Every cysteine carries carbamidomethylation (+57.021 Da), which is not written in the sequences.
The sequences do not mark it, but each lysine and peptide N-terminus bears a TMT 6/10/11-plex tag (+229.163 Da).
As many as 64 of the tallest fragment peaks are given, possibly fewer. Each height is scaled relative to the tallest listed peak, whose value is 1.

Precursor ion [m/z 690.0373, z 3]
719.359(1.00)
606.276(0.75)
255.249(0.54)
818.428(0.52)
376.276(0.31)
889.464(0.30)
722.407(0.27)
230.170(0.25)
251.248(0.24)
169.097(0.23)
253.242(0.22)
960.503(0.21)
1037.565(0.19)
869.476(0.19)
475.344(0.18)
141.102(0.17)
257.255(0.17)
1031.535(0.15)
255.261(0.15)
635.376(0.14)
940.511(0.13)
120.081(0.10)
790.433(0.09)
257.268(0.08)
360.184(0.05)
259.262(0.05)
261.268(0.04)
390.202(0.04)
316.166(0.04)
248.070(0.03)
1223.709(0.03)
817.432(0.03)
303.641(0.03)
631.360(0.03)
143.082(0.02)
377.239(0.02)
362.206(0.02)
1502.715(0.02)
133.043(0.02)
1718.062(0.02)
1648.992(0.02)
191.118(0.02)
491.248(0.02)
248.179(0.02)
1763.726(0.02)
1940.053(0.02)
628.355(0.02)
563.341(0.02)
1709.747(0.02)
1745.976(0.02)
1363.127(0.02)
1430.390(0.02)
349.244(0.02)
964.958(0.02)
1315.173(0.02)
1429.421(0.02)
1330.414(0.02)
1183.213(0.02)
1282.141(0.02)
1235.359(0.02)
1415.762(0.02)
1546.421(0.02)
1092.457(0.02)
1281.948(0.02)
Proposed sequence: CTDLVAAAPAFSCVK (prob. 0.99)
Formula: C85[13C]8H152N20[15N]2O26S2 | Monoisotopic mass: 2067.0899 Da | Mass error: +0.1 ppm | Protein match: Serotransferrin (A0A3Q2DRA0) | Precursor neutral mass: 2067.090 Da | Order taken from the database: none
Peaks accounted for:
376.276  y1
475.344  y2
635.376  y3
722.407  y4
869.476  y5
940.511  y6
1037.565  y7
390.202  b1
491.248  b2
606.276  b3
719.359  b4
818.428  b5
889.464  b6
960.503  b7
1031.535  b8
362.206  a1
790.433  a5
141.102  internal-AP-CO
143.082  internal-AA
169.097  internal-AP
248.070  internal-SC
316.166  internal-PAF
120.081  imm(F)
133.043  imm(C(cam))
230.170  intact tag

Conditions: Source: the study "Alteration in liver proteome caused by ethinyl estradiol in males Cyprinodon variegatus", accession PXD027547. The sample derives from Cyprinodon variegatus. Sample details: run type: fraction series; material: liver; sex: male; TMT mix: 5 ethinyl estradiol 100 ng/L pools and 5 solvent control (DMSO) pools; time: 7 days exposure. Protein digestion was performed with trypsin. These spectra were measured on LTQ Orbitrap Elite.